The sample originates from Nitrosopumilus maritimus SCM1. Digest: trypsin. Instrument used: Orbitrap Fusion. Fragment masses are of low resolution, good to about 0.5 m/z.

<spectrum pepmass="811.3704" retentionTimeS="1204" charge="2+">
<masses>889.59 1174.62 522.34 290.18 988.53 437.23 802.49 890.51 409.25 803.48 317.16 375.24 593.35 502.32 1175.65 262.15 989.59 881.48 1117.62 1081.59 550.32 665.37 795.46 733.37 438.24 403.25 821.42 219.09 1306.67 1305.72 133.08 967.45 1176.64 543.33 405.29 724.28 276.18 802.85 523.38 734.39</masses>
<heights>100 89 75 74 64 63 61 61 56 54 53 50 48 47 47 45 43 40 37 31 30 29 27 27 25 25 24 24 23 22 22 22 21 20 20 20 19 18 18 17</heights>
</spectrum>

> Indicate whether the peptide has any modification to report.
Yes, list carbamidomethylation on C3.

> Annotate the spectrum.
| m/z | ion |
|---|---|
| 889.59 | y7+ |
| 1174.62 | y10+ |
| 988.53 | y8+ |
| 890.51 | y7+ 13C |
| 317.16 | b3+ |
| 1175.65 | y10+ 13C |
| 989.59 | y8+ 13C |
| 1117.62 | y9+ |
| 550.32 | y9-H2O++ |
| 733.37 | b7+ |
| 1305.72 | y11+ |
| 405.29 | y3+ |
| 724.28 | b13++ or y12-H2O++ |

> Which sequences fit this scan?
VGC[Carbamidomethyl]MGEVSPYHVMR
Certainty: 99%

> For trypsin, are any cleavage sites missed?
Zero missed sites.

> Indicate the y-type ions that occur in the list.
y3, y7, y8, y9, y10 and y11.

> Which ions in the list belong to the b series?
b3 and b7.

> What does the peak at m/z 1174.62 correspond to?
The peak at m/z 1174.62 is assigned to y10+, which represents the last 10 residues (GEVSPYHVMR), charge 1+.